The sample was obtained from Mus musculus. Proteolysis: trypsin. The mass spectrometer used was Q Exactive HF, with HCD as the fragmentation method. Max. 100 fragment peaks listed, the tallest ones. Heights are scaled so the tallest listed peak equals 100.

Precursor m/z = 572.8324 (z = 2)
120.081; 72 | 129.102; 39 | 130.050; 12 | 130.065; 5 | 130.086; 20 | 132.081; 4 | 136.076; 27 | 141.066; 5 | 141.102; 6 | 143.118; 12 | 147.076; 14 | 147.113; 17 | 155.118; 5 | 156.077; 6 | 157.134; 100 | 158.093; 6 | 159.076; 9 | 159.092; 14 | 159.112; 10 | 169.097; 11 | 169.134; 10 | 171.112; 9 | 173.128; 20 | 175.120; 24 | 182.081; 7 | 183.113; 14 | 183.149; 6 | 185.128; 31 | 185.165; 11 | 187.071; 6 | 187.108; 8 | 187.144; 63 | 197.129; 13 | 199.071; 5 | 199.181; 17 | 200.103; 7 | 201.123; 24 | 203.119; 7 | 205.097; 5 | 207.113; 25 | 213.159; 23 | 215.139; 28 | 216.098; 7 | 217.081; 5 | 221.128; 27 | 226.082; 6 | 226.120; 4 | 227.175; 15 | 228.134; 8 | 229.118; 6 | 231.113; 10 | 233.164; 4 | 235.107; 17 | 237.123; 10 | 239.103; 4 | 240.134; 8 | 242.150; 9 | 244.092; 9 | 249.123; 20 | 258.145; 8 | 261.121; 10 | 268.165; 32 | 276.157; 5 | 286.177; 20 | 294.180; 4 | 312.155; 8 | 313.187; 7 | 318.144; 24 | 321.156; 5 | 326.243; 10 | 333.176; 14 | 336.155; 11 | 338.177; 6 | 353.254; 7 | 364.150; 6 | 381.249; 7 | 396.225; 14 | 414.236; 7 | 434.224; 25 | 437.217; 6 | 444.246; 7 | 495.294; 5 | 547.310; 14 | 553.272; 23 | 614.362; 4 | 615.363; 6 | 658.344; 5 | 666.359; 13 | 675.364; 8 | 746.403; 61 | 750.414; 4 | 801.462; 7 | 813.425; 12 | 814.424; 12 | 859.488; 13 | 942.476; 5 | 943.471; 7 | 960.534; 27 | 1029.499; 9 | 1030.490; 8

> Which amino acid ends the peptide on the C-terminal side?
The residue is lysine (K).

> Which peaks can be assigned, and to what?
y1 147.113
y2 276.157
y3 333.176
y4 434.224
y5 547.310
y6 675.364
y7 746.403
y8 859.488
y9 960.534
b2 185.128
b3 286.177
y1-H2O 129.102
y1-NH3 130.086
y2-H2O 258.145
y6-NH3 658.344
b3-H2O 268.165
b4-H2O 381.249
a2 157.134
IAQ internal 313.187
TIAQ internal 414.236

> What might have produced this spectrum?
AITIAQITGEK
Est. probability: 0.99

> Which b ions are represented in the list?
b2 and b3.

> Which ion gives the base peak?
m/z 157.134 corresponds to a2, i.e. the first 2 residues (AI), charge 1+, minus CO.